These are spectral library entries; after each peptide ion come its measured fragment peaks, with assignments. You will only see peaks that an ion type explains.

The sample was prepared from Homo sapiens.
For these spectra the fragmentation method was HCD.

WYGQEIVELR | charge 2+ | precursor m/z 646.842
136.077 32 imm. Y
159.093 256 imm. W
175.121 112 y1
201.125 199 internal VE-28
229.120 49 internal VE
288.205 136 y2
322.157 438 a2
350.152 74 b2
407.174 42 b3
417.248 79 y3
516.318 207 y4
518.210 61 b4-17
629.403 236 y5
638.327 36 prec-17^2+
740.439 41 y6-18
758.446 203 y6
869.481 43 y7-17
886.510 104 y7
926.500 57 y8-17
943.528 999 y8
1106.593 258 y9
P(correct): 0.99

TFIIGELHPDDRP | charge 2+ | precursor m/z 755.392
110.072 89 imm. H
120.081 92 imm. F
199.181 77 internal II-28
221.129 624 a2
227.177 34 internal II
249.124 999 b2
255.145 28 y2-17
272.172 286 y2
300.156 82 internal IGE
362.209 230 b3
368.675 52 y6^2+
387.199 314 y3
437.217 35 internal GELH
475.296 25 b4
485.196 25 y4-17
502.226 59 y4
518.247 47 y9^2+
574.787 24 y10^2+
575.291 26 y10^2+ iso1
582.254 27 y5-17
599.280 445 y5
631.333 38 y11^2+
661.356 26 b6
736.339 152 y6
849.424 158 y7
978.467 47 y8
1035.487 483 y9
1148.571 272 y10
1261.658 75 y11
P(correct): 0.99

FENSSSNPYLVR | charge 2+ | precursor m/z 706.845
175.118 300 y1
202.082 186 internal NS
249.123 666 a2
274.187 166 y2
277.118 447 b2
387.271 176 y3
391.161 136 b3
647.388 901 y5
761.427 438 y6
848.460 587 y7
917.482 63 y8-18
935.492 749 y8
1022.523 514 y9
1136.569 999 y10
P(correct): 0.99

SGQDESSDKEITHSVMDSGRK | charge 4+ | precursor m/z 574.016
110.072 245 imm. H
117.067 227 a2
145.061 465 b2
186.087 78 internal GQ
224.138 126 y4^2+
440.223 74 y8^2+
447.268 323 y4
499.750 72 y9-18^2+
508.750 61 y9^2+
562.298 244 y5
569.758 462 prec-17^4+
570.012 217 prec-17^4+ iso1
592.963 349 y16^3+
635.974 110 y17^3+
674.314 999 y18^3+
680.336 197 y12^2+
693.336 551 y6
716.999 375 y19^3+
736.010 359 y20^3+
744.388 95 y13^2+
751.333 109 b14^2+
792.408 261 y7
845.407 193 y15^2+
879.443 303 y8
880.434 102 y16-17^2+
888.932 186 y16^2+
889.429 240 y16^2+ iso1
953.456 77 y17^2+
P(correct): 0.99